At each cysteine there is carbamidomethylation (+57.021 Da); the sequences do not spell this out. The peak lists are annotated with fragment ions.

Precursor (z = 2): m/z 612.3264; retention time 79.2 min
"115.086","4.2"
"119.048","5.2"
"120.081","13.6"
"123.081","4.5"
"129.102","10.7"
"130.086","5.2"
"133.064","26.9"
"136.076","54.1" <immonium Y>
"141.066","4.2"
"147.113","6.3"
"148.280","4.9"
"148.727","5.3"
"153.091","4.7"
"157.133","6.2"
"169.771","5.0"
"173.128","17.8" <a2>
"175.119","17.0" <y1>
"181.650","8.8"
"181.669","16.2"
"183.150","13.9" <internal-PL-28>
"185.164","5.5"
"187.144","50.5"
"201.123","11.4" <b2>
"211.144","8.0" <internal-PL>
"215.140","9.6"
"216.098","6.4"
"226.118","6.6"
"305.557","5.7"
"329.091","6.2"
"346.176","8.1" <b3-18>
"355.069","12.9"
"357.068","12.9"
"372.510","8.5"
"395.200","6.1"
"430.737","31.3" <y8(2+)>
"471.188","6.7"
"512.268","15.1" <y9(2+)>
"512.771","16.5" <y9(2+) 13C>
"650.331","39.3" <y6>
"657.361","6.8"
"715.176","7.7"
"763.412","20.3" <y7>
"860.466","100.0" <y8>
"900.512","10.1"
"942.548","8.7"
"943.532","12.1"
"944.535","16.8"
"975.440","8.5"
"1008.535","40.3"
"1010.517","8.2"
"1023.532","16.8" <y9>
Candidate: VTYPLSTMVGR (0.99)
Mods: none
Elemental formula: C54H90N14O16S
Calculated monoisotopic mass: 1222.6380 Da
Matched intensity: 49%
Bonds covered: 5 of 10
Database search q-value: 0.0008
Precursor neutral mass: 1222.638 Da
Order taken from the database: V1-T2, S6-G10

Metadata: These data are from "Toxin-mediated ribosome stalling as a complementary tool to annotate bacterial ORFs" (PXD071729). The biological source of the sample is Mycobacterium tuberculosis H37Rv. Enzymatic digestion was performed using trypsin. Instrument used: Orbitrap Eclipse.